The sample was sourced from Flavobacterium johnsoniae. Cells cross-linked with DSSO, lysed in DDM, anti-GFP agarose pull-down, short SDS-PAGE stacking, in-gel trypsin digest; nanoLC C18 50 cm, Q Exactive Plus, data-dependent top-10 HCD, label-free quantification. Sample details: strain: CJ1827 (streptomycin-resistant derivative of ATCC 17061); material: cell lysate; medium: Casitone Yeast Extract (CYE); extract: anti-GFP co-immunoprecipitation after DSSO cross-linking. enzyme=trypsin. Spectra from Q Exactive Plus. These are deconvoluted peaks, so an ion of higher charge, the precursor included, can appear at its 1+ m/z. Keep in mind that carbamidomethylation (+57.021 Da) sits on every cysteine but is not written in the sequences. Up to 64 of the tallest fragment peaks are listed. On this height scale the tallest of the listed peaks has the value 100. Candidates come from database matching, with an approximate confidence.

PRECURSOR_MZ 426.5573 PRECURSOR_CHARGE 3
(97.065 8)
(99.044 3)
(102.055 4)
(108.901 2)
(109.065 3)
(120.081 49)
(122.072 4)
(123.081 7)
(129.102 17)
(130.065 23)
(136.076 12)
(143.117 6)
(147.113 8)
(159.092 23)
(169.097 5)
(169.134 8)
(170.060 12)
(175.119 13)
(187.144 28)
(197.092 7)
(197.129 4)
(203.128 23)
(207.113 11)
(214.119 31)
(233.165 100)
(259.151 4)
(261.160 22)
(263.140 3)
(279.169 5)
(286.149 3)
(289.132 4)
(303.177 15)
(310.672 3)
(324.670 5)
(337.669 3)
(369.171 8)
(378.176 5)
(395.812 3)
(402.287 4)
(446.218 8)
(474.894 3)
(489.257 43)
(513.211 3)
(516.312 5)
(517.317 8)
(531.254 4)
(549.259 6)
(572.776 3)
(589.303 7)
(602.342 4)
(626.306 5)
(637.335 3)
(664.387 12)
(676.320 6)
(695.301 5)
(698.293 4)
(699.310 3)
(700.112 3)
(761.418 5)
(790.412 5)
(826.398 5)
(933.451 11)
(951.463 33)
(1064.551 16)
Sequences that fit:
#1 VNLPVEIWQR + an aluminium ion in place of three protons (+23.958 Da) (site open): very likely, 90%
Neutral mass: 1276.650 Da
Explained peaks:
ion	m/z
y3	489.257
y7	951.463
b2	214.119
Imm-W	159.092
y8	1064.551
y2	303.177
y1	175.119
y7-H2O	933.451
y5-H2O++	369.171
b2-NH3	197.092
b6	676.320
y5++	378.176
y4	602.342
y2-NH3	286.149